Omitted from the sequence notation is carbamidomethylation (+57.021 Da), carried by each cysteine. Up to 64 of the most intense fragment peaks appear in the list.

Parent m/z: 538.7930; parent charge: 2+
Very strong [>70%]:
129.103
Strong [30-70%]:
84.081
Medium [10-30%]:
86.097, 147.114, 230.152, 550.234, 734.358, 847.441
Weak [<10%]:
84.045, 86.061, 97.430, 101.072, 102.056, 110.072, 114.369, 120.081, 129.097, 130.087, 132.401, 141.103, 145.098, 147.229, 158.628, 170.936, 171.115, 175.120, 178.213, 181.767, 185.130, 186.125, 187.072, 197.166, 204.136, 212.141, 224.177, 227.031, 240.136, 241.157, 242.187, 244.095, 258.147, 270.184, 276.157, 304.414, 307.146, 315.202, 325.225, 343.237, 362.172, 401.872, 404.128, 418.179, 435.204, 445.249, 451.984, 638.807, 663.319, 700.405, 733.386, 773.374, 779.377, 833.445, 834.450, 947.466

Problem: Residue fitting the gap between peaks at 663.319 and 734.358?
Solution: Spacing 71.039 -> alanine (A), residue mass 71.037.

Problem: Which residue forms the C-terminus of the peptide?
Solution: K = lysine.

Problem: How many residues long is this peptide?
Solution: 9 residues.

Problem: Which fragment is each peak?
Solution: 84.045 -> Imm-Q-NH3 | 84.081 -> Imm-K-NH3 | 86.097 -> Imm-L/I | 101.072 -> Imm-Q | 129.103 -> y1-H2O | 130.087 -> y1-NH3 | 147.114 -> y1 | 212.141 -> b2-H2O | 230.152 -> b2 | 307.146 -> y2 | 325.225 -> b3-H2O | 343.237 -> b3 | 404.128 -> DQC internal | 418.179 -> y3-NH3 | 435.204 -> y3 | 550.234 -> y4 | 663.319 -> y5 | 734.358 -> y6 | 847.441 -> y7

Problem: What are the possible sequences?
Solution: TKIAIDQCK
P(correct): 0.99

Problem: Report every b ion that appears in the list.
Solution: b2 and b3.

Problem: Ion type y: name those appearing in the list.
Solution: y1, y2, y3, y4, y5, y6 and y7.